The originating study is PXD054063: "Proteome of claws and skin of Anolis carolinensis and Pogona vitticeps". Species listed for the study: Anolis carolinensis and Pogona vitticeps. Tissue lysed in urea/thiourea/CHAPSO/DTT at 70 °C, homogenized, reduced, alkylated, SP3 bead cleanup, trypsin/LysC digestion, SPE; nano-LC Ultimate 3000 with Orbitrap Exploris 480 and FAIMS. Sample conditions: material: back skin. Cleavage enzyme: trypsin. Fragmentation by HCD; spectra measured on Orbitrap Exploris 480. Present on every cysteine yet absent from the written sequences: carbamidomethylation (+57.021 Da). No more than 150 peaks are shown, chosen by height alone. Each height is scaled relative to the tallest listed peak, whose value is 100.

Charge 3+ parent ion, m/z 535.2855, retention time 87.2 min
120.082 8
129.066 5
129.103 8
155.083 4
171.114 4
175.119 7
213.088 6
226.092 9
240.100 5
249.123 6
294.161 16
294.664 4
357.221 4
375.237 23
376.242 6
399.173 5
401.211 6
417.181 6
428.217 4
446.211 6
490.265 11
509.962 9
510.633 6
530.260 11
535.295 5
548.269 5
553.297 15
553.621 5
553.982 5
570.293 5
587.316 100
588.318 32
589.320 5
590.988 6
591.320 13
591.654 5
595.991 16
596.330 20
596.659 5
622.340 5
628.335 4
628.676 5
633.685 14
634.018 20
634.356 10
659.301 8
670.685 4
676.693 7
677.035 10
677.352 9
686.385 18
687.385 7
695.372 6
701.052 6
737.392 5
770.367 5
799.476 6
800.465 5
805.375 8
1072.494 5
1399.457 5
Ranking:
* EFTGLEQIVPDVTR, near certain
Precursor mass error: +5.8 ppm | Taxon: Pogona vitticeps | Precursor neutral mass: 1602.835 Da | Residues whose order the peaks leave open: E1-L5, E6-Q7, V12-T13
Assignments: y1 175.119 | y3 375.237 | y4 490.265 | y5 587.316 | y5^2 294.161 | y6 686.385 | y7 799.476 | b5 548.269 | b7 805.375 | y3-H2O 357.221 | y5-NH3 570.293 | b4-H2O 417.181 | b5-H2O 530.260 | b6-H2O 659.301 | a2 249.123 | internal GL 171.114 | internal PD 213.088 | internal GLEQ 428.217 | immonium F 120.082 | y5^2 13C 294.664 | y3 13C 376.242 | y5 13C 588.318 | y5 13C2 589.320 | y6 13C 687.385